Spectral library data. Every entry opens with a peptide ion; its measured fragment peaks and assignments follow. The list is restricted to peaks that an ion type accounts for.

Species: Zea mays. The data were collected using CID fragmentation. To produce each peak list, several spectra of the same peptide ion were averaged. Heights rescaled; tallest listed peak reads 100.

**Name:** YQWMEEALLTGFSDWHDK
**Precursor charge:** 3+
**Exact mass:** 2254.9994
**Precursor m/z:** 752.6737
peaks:
1318.625; 16 <y11>
1205.548; 21 <y10>
1092.462; 88 <y9>
1051.441; 30 <b8>
991.417; 100 <y8>
982.932; 78 <y16++>
938.358; 44 <b7>
934.401; 24 <y7>
889.898; 21 <y15++>
867.324; 20 <b6>
787.327; 66 <y6>
738.283; 12 <b5>
700.300; 30 <y5>
695.335; 16 <y12++>
585.270; 45 <y4>
478.202; 27 <b3>
461.162; 27 <internal MEEA>
399.194; 27 <y3>
292.124; 41 <b2>
P(correct): 0.99

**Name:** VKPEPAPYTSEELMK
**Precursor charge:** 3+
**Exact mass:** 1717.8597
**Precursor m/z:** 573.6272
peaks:
1098.503; 25 <y9 isotope>
1097.495; 22 <y9>
1079.491; 12 <y9-H2O>
1000.452; 38 <y8>
882.467; 15 <b8>
854.464; 6 <a8>
837.391; 100 <y7>
819.372; 5 <y7-H2O>
736.342; 91 <y6>
707.272; 6 <internal PYTSEE>
649.311; 20 <y5>
633.290; 8 <y11++>
622.346; 77 <b6>
594.350; 12 <a6>
549.253; 51 <y9++>
540.248; 16 <y9-H2O++>
520.275; 8 <y4>
454.260; 16 <b4>
391.236; 9 <y3>
P(correct): 0.99

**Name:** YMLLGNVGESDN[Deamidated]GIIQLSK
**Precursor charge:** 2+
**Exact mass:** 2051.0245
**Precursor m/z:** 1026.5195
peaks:
1531.754; 24 <y15>
1261.613; 62 <y12>
1075.551; 24 <y10>
1018.010; 55 <precursor-NH3++>
1017.494; 71 <precursor-H2O++>
977.465; 35 <b9>
879.467; 26 <y17++>
874.492; 24 <y8 isotope>
873.502; 27 <y8>
822.920; 22 <y16++>
791.403; 100 <b7>
774.375; 39 <b7-NH3>
766.362; 28 <y15++>
763.400; 24 <a7>
758.474; 97 <y7>
701.441; 40 <y6>
692.334; 41 <b6>
675.299; 25 <b6-NH3>
475.285; 60 <y4>
408.193; 64 <b3>
347.221; 27 <y3>
P(correct): 0.99

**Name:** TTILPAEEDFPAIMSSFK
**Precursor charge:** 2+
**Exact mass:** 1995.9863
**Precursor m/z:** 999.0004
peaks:
1568.712; 22 <y14>
1400.623; 5 <y12>
1271.582; 9 <y11>
1142.541; 9 <y10>
1117.526; 6 <b10>
1027.514; 11 <y9>
990.483; 6 <precursor-NH3++>
989.984; 5 <precursor-H2O++>
898.442; 6 <y16++ isotope>
897.940; 5 <y16++>
880.448; 28 <y8>
855.435; 7 <b8>
841.900; 42 <y15++ isotope>
841.399; 36 <y15++>
784.858; 100 <y14++>
775.853; 4 <y14-H2O++>
726.392; 13 <b7>
712.359; 5 <y6>
708.382; 3 <b7-H2O>
599.277; 17 <y5>
597.351; 8 <b6>
542.201; 9 <internal PAEED>
526.315; 7 <b5>
468.238; 10 <y4>
429.263; 59 <b4>
427.175; 4 <internal PAEE>
411.254; 7 <b4-H2O>
401.269; 14 <a4>
298.170; 47 <b3-H2O>
298.134; 4 <internal PAE>
P(correct): 0.99

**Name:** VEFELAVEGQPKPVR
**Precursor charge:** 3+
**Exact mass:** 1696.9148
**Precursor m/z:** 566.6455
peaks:
1009.565; 15 <y9>
910.505; 20 <y8>
800.424; 17 <y14++ isotope>
799.923; 15 <y14++>
781.458; 22 <y7>
735.405; 100 <y13++>
661.872; 37 <y12++>
597.347; 44 <y11++>
596.383; 41 <y5>
540.809; 49 <y10++>
505.289; 19 <y9++>
455.757; 13 <y8++>
390.195; 17 <internal FEL>
376.183; 11 <b3>
371.238; 17 <y3>
229.116; 31 <b2>
201.120; 72 <a2>
P(correct): 0.99